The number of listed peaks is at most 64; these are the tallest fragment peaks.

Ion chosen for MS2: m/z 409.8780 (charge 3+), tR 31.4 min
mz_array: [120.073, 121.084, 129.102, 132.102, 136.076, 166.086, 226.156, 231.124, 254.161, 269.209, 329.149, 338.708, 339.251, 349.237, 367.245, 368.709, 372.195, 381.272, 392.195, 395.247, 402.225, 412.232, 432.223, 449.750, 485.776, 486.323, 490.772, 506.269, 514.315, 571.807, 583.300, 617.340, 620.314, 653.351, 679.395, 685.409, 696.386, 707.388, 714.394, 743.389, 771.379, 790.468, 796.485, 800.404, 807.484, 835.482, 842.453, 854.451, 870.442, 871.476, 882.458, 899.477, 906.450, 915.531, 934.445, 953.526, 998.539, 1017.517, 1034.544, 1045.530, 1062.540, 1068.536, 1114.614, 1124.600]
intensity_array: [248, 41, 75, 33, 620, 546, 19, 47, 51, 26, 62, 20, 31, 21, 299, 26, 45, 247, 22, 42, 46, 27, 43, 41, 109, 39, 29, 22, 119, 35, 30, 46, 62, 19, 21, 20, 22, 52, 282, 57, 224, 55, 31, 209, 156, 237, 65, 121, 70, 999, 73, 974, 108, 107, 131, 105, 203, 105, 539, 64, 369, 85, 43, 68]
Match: KPM[+15.9949]VRDGVYF
Confidence in the match: 0.99
Molecular formula: C56H86N14O15S
Intensity explained: 57%
Backbone bonds with an ion: 5 of 9
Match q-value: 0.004
From protein: Adenylosuccinate synthetase isozyme 2 (ADSS2, P30520)
Precursor neutral mass: 1226.612 Da
Order not fixed by the main ion series: K1-P2, M3-D6
Peak annotations:
871.476: a8
899.477: b8
136.076: immonium Y
166.086: y1
1034.544: a9
1062.540: b9
835.482: b8-CH4SO
800.404: b7
998.539: b9-CH4SO
882.458: b8-NH3
329.149: y2
743.389: b6
372.195: b6 2+
392.195: b7-NH3 2+
226.156: b2
Apparently also in the isolation window: RPIFPGKHYL (3+, m/z 409.91): y1 132.102, b2 254.161, b3 367.245, y3 432.223, b4 514.315, y5 617.340, y6 714.394, b7 796.485

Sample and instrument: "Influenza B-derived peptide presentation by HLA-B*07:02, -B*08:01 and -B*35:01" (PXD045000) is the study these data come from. Organism of origin: Homo sapiens. Sample details: strain: C1R.B*07:02; material: B-lymphoblastoid cells; genotype: transfected with HLA-B*07:02; treatment: uninfected; extract: HLA class I peptides immunopurified with W6/32 antibody; fraction: pool 8. The peptides were analyzed without enzymatic digestion. Spectrometer: Q Exactive.